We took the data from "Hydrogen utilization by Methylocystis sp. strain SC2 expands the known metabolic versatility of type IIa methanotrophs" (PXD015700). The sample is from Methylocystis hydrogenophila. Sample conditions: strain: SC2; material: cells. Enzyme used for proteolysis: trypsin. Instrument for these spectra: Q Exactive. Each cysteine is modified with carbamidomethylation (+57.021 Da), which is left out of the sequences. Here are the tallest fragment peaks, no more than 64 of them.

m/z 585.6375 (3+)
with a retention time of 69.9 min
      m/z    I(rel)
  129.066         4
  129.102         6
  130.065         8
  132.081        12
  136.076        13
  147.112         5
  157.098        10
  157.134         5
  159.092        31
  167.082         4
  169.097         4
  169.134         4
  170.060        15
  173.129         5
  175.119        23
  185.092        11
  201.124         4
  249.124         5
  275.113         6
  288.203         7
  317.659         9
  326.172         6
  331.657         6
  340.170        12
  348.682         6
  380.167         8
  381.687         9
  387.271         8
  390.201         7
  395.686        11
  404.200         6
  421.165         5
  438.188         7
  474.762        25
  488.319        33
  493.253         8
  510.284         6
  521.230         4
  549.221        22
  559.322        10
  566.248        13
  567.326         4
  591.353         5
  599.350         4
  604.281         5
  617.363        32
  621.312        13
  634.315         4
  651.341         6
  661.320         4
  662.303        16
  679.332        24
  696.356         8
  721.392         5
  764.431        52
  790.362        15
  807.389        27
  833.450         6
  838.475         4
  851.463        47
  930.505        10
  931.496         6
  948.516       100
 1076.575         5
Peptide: WGGHQLQPSFETVIR, almost certain, 99%
Formula: C80H119N23O22; Mass error: +0.4 ppm; Explained intensity: 75%; Backbone bonds with an ion: 11 of 14; Observed mass: 1753.891 Da; Order not fixed by the main ion series: W1-H4
Peak assignments: {"157.098": "int(PS-CO)", "159.092": "immonium W", "167.082": "int(PS-H2O)", "173.129": "int(TV-CO)", "175.119": "y1", "185.092": "int(PS)", "201.124": "int(TV)", "275.113": "b5-NH3 2+", "288.203": "y2", "331.657": "b6-NH3 2+", "340.170": "b6 2+", "380.167": "int(GGHQ)", "387.271": "y3", "395.686": "b7-NH3 2+", "404.200": "b7 2+", "438.188": "b4", "474.762": "y8 2+", "488.319": "y4", "549.221": "b5-NH3", "566.248": "b5", "599.350": "y5-H2O", "617.363": "y5", "651.341": "a6", "661.320": "b6-H2O", "662.303": "b6-NH3", "679.332": "b6", "764.431": "y6", "790.362": "b7-NH3", "807.389": "b7", "833.450": "y7-H2O", "851.463": "y7", "930.505": "y8-H2O", "931.496": "y8-NH3", "948.516": "y8", "1076.575": "y9"}